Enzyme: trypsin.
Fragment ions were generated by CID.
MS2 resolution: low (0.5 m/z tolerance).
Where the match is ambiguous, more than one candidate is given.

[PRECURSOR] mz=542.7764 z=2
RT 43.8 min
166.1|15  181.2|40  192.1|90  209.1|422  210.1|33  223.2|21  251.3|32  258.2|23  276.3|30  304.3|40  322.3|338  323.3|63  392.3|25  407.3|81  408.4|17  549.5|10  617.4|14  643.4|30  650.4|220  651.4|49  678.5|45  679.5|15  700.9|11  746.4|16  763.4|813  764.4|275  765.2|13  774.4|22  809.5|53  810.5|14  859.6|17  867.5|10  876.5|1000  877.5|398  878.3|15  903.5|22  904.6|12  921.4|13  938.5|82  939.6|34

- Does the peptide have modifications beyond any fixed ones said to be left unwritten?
  No reportable modification.

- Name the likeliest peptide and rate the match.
  * AHILNEMEK: confident

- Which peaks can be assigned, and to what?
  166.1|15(none)  181.2|40(a2)  192.1|90(b2-NH3)  209.1|422(b2)  210.1|33(none)  223.2|21(none)  251.3|32(none)  258.2|23(y2-H2O)  276.3|30(y2)  304.3|40(b3-H2O)  322.3|338(b3)  323.3|63(none)  392.3|25(none)  407.3|81(y3)  408.4|17(y3 13C)  549.5|10(none)  617.4|14(none)  643.4|30(none)  650.4|220(y5)  651.4|49(y5 13C)  678.5|45(b6)  679.5|15(b6 13C)  700.9|11(none)  746.4|16(none)  763.4|813(y6)  764.4|275(y6 13C)  765.2|13(none)  774.4|22(none)  809.5|53(b7)  810.5|14(b7 13C)  859.6|17(none)  867.5|10(none)  876.5|1000(y7)  877.5|398(y7 13C)  878.3|15(none)  903.5|22(none)  904.6|12(none)  921.4|13(none)  938.5|82(b8)  939.6|34(b8 13C)